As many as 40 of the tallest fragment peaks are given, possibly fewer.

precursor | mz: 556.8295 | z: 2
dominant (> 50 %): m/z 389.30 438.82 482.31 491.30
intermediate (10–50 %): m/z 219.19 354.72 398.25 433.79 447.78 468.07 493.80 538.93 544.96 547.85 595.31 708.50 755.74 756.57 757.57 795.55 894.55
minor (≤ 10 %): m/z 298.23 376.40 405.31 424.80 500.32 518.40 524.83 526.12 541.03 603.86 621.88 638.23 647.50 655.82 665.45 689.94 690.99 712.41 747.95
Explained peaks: 219.19: y2 +SL; 405.31: y4 +SV; 518.40: y5 +L; 482.31: b2 +[TMT6plex]-DH; 595.31: b3 +L; 708.50: b4 +L; 354.72: b4 2+; 795.55: b5 +S; 398.25: b5 2+; 894.55: b6 +V; 447.78: b6 2+; 491.30: b7 2+ +S; 500.32: y5-H2O; 547.85: precursor-H2O 2+
Putative IDs: {"[TMT6plex]-DHLLSVSL": "99%"}
Elemental formula: C47[13C]4H86N11[15N]O15
Backbone bonds with an ion: 6 of 7
Protein's organism: Homo sapiens

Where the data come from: Source species: Homo sapiens. Experimental condition: run type: fraction series; strain: Jurkat; material: cells; health: T-cell acute lymphoblastic leukemia cell line; time: 4 hours; tmt channels: vehicle (DMSO) x3, ALV1 1 µM, ALV2 1 µM; fraction: 22. Digestion enzyme: trypsin. Spectra from Orbitrap Fusion Lumos, fragmentation method CID. Fragment m/z values are accurate only to about 0.5.